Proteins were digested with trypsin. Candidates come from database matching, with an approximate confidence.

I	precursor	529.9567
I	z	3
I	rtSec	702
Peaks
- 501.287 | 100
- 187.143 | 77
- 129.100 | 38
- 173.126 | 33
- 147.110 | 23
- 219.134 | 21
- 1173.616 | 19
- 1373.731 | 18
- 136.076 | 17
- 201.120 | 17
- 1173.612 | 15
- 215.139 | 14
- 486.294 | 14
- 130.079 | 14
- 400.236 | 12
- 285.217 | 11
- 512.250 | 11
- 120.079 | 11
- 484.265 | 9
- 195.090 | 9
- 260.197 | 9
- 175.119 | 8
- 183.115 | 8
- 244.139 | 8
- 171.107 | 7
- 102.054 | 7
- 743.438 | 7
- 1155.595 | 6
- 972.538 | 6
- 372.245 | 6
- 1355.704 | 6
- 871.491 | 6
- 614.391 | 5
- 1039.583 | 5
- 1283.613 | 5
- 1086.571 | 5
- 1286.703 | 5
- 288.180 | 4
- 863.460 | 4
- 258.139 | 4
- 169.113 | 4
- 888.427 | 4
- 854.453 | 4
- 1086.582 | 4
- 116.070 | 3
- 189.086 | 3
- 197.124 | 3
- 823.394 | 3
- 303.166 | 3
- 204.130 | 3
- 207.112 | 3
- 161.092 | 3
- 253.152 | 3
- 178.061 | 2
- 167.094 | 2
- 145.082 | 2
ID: TLSISNTQEKPELK
ID confidence: 0.99
Modified residues: none; Formula: C68H118N18O25; Precursor mass error: -2.1 ppm; Explained intensity: 30%; Cleavages seen: 10 of 13; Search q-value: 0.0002; Measured neutral mass: 1586.848 Da; Specificity: one end was not made by the enzyme
Marked peaks:
260.20 y2
486.29 y4
614.39 y5
743.44 y6
871.49 y7
972.54 y8
1086.58 y9
1173.61 y10
1286.70 y11
1373.73 y12
215.14 b2
1155.60 y10-H2O
1355.70 y12-H2O
187.14 a2
102.05 imm(E)